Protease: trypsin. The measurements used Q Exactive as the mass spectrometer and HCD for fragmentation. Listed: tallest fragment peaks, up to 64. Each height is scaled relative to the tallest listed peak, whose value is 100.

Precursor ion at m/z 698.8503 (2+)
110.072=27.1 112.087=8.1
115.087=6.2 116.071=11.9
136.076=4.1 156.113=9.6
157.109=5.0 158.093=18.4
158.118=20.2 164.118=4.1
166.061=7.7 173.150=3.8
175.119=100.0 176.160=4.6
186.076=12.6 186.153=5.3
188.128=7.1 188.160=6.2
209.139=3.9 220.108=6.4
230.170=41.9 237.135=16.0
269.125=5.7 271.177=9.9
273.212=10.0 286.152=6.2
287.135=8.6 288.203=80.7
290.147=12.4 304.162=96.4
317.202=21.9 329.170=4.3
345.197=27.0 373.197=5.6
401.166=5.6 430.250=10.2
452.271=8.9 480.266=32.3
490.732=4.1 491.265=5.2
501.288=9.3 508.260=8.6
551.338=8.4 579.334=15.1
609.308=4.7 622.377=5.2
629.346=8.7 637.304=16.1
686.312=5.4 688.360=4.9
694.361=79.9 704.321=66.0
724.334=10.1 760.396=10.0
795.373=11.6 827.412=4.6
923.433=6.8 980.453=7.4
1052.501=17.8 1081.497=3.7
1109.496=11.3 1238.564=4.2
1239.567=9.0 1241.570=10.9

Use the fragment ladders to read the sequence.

Precursor m/z 698.8503, charge 2+, neutral mass 1395.686 Da.

Series: y; read from: C-terminus; start: water plus a proton (19.018):
y1 175.119: +156.101 = R
y2 288.203: +113.084 = L/I
y(n) 760.396: +472.193 = a gap (residues unknown)
y(n) 1052.501: +292.105 = a gap that fits E + Y (order open)
From: last y ion; to: whole peptide (MH+); difference: 344.19 = D with the terminal +229.16

b ladder, read from the N-terminal end, beginning with a proton (1.007):
b1 345.197: +344.190 = D with the terminal +229.16
b2 508.260: +163.063 = Y
b3 637.304: +129.044 = E
b4 724.334: +87.030 = S
b5 795.373: +71.039 = A
b6 923.433: +128.060 = Q
b7 980.453: +57.020 = G
b8 1109.496: +129.043 = E
Difference between MH+ less water and the last b ion: 269.19 = a gap that fits L/I + R (order open)

Calculated mass 1395.683 Da; matched peptide (tmt)-DYESAQGEIR. These steps cannot tell L from I.

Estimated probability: 0.99
Assigned peaks: 175.119 y1 +R | 288.203 y2 +I | 760.396 y7 | 1052.501 y9 +YE | 345.197 b1 +(tmt)-D | 508.260 b2 +Y | 637.304 b3 +E | 724.334 b4 +S | 795.373 b5 +A | 923.433 b6 +Q | 980.453 b7 +G | 1109.496 b8 +E | 157.109 y1-H2O | 158.093 y1-NH3 | 271.177 y2-NH3 | 317.202 a1 | 480.266 a2 | 609.308 a3 | 1081.497 a8 | 269.125 internal SAQ-H2O | 287.135 internal SAQ | 112.087 immonium R-NH3 | 136.076 immonium Y | 230.170 tag ion